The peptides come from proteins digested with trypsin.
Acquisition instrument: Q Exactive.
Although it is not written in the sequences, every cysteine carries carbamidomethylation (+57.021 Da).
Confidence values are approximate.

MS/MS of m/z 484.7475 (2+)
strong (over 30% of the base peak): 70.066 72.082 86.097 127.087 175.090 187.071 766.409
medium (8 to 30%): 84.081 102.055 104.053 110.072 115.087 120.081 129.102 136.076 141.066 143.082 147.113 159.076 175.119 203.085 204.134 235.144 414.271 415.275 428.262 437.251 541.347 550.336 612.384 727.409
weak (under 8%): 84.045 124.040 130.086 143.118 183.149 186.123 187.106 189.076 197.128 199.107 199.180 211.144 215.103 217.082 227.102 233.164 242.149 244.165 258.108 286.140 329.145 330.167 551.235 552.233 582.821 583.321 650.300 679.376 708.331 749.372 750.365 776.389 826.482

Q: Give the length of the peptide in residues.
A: 8 residues.

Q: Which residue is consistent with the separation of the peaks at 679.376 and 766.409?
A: Observed 87.033, residue mass 87.032, matched to serine (S).

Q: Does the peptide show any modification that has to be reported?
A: None to report.

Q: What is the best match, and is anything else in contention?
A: AMSELYVR
Confidence: 0.99

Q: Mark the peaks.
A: 72.082 (V immonium) | 84.045 (E-H2O immonium) | 86.097 (L/I immonium) | 102.055 (E immonium) | 104.053 (M immonium) | 136.076 (Y immonium) | 175.090 (a2+) | 175.119 (y1+) | 203.085 (b2+) | 330.167 (SEL internal) | 437.251 (y3+) | 550.336 (y4+) | 679.376 (y5+) | 766.409 (y6+)

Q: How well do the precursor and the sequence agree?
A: Theory gives m/z 484.7471; the error is then +0.8 ppm.

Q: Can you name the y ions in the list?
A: y1, y3, y4, y5 and y6.

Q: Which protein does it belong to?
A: Polyketide synthase type I (MXAN_4298, Q1D4F0), residues 870 to 877.

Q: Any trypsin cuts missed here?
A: There are none.